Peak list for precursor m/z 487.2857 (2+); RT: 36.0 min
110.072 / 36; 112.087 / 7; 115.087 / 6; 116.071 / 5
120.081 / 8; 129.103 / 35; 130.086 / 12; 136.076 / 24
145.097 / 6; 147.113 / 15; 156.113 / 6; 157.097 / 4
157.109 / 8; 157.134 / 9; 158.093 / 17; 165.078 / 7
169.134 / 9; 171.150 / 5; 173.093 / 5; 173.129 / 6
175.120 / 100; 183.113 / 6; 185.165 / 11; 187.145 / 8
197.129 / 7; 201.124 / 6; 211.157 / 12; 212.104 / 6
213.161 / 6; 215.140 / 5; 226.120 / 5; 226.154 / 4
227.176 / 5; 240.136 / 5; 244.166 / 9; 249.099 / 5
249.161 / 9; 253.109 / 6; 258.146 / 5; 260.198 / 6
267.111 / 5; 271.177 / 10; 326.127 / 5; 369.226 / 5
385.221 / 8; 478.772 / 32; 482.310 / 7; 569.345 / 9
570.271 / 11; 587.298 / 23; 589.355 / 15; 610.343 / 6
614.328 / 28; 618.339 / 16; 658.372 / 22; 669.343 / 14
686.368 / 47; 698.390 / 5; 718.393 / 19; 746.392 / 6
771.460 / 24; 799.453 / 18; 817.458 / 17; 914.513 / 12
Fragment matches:
y1+ 175.12
y5+ 589.36
y6+ 718.39
y7+ 817.46
b3+ 385.22
b5+ 587.30
b6+ 686.37
b7+ 799.45
y1-H2O+ 157.11
y1-NH3+ 158.09
y2-NH3+ 271.18
b5-NH3+ 570.27
b6-NH3+ 669.34
a6+ 658.37
a7+ 771.46
precursor-NH3++ 478.77
int VI-CO 185.17
int VI 213.16
Imm-R-NH3 112.09
Interpretation: RVEAMVIR
Reliability: near certain
Mods: none
Molecular formula: C41H76N14O11S
Intensity explained: 50%
Protein: Cytoplasmic dynein 2 intermediate chain 2 (DYNC2I2, Q96EX3)
Position in protein: 114-121
Organism: Homo sapiens
Measured neutral mass: 972.557 Da
Order taken from the database: A4-M5

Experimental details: Organism of origin: Homo sapiens. Digestion enzyme: trypsin. For these spectra the fragmentation method was HCD.